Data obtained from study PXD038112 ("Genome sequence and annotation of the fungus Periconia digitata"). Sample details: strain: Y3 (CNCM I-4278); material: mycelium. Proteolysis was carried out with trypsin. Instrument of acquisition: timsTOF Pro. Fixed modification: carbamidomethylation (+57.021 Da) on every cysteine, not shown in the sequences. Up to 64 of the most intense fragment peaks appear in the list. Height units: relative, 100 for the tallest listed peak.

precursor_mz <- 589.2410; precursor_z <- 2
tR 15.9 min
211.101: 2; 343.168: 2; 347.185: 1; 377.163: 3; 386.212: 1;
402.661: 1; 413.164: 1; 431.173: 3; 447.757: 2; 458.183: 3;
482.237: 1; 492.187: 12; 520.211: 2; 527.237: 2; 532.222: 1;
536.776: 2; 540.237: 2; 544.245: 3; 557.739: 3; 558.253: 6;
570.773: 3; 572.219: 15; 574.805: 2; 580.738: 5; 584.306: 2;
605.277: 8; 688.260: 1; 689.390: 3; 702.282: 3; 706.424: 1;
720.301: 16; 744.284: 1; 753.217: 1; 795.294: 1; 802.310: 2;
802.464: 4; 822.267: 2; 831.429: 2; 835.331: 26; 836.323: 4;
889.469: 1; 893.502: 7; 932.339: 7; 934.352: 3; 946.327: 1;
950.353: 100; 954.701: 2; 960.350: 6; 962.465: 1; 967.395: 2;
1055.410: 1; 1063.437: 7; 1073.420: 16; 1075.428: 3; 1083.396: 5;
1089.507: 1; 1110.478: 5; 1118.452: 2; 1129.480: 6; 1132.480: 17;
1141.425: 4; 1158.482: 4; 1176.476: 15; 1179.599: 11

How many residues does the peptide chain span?
The peptide has 10 residues.

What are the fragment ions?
[(343.168, "b3"), (377.163, "y3"), (458.183, "b4"), (492.187, "y4"), (532.222, "y9^2"), (580.738, "parent-17^2"), (605.277, "y5"), (702.282, "y6-18"), (720.301, "y6"), (835.331, "y7"), (932.339, "y8-18"), (950.353, "y8"), (1063.437, "y9")]

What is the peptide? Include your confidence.
1. NLDDDIDDDK (almost certain, 99%)